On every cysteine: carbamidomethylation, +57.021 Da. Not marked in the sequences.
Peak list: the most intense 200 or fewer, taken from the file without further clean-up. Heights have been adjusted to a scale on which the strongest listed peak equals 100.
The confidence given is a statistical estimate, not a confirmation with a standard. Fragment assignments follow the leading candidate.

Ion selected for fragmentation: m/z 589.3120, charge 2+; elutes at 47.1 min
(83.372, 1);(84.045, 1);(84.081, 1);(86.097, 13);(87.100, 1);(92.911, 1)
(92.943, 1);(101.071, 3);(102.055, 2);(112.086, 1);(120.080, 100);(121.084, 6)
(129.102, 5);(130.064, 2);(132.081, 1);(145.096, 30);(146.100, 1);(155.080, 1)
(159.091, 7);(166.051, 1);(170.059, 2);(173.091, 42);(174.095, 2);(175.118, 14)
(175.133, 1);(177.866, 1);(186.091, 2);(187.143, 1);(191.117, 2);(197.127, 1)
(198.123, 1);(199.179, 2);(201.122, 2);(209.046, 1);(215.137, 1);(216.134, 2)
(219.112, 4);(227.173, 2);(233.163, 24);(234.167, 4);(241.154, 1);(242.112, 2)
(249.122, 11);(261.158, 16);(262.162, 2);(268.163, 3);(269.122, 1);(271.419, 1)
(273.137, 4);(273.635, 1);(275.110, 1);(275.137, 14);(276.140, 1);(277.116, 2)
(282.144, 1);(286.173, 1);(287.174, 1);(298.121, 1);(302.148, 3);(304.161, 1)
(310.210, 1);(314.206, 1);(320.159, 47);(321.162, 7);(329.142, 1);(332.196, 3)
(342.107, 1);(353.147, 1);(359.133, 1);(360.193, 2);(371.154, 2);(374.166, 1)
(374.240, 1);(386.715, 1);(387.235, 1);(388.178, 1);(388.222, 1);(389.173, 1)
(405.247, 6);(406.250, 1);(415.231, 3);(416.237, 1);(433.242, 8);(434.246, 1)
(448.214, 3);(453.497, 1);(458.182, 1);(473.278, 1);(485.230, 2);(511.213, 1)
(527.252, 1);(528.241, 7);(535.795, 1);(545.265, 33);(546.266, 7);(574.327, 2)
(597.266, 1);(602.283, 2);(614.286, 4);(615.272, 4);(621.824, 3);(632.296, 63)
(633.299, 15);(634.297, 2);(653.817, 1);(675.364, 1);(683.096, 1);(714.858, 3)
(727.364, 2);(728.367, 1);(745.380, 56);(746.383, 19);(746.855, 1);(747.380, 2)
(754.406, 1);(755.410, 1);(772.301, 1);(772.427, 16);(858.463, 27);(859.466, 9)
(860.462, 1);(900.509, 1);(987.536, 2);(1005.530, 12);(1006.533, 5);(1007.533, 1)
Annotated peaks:
ion	m/z
imm E-H2O	84.045
imm L/I	86.097
imm L/I 13C	87.100
imm E	102.055
imm R-NH3	112.086
imm F	120.080
imm F 13C	121.084
a2+	145.096
a2+ 13C	146.100
b2-H2O+	155.080
b2+	173.091
b2+ 13C	174.095
y1+	175.118
int. AF-CO	191.117
int. LI-CO	199.179
int. IS	201.122
int. AF	219.112
int. LI	227.173
int. FL-CO	233.163
int. FL-CO 13C	234.167
int. SPG	242.112
int. FL	261.158
int. FL 13C	262.162
y5++	273.137
b3-H2O+	302.148
y2+	304.161
int. LIS	314.206
b3+	320.159
b3+ 13C	321.162
int. SPGS	329.142
int. AFL	332.196
int. PGSE	371.154
y3-NH3+	374.166
int. FLI	374.240
a4+	405.247
a4+ 13C	406.250
b4-H2O+	415.231
b4-H2O+ 13C	416.237
b4+	433.242
b4+ 13C	434.246
y4+	448.214
y5-H2O+	527.252
y5-NH3+	528.241
y5+	545.265
y5+ 13C	546.266
y6-H2O+	614.286
y6-NH3+	615.272
y6+	632.296
y6+ 13C	633.299
y6+ 13C2	634.297
y7-H2O+	727.364
y7-H2O+ 13C	728.367
y7+	745.380
y7+ 13C	746.383
y7+ 13C2	747.380
y8+	858.463
y8+ 13C	859.466
y8+ 13C2	860.462
y9+	1005.530
y9+ 13C	1006.533
y9+ 13C2	1007.533
Top hit: TAFLISPGSER 99%
Molecular formula: C52H84N14O17
Theoretical neutral mass: 1176.6139 Da
Matched intensity: 84%
Backbone bonds with an ion: 8 of 10
Protein: Aconitate hydratase A (acnA, A0A0K2G845)
Protein positions: 383-393
Organism: Nitrospira moscoviensis
Observed mass: 1176.609 Da
Order taken from the database: T1-A2, G8-S9

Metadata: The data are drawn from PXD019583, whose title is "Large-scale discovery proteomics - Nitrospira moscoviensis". Sample: Nitrospira moscoviensis. The sample: run type: fraction series; strain: M-1; genome: NZ_CP011801.1; material: cells; medium: NOB mineral salts medium with nitrite; setting: membrane bioreactor, steady state; extract: soluble protein fraction, high pH reversed-phase fractionated; fraction: high pH fraction 5. Enzyme: trypsin. The peptides were measured on Q Exactive.